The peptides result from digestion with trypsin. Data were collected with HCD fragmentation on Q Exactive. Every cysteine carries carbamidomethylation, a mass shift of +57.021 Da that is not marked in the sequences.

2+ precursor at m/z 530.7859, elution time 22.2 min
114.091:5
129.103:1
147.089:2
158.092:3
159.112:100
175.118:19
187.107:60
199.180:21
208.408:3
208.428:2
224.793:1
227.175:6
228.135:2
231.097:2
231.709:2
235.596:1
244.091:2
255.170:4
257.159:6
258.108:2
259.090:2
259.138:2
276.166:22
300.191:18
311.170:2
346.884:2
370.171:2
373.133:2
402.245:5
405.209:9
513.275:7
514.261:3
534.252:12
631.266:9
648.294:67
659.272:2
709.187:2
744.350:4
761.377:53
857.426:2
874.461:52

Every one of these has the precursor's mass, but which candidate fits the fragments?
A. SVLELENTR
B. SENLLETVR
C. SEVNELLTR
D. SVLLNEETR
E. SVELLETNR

Choice D, SVLLNEETR.

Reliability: very strong
Matched peaks: 175.12 (y1), 276.17 (y2), 405.21 (y3), 534.25 (y4), 648.29 (y5), 761.38 (y6), 874.46 (y7), 187.11 (b2), 300.19 (b3), 158.09 (y1-NH3), 259.14 (y2-NH3), 631.27 (y5-NH3), 744.35 (y6-NH3), 857.43 (y7-NH3), 159.11 (a2), 199.18 (LL-CO internal), 227.18 (LL internal), 228.14 (LN internal), 231.10 (ET internal), 244.09 (NE internal), 259.09 (EE internal), 373.13 (NEE internal)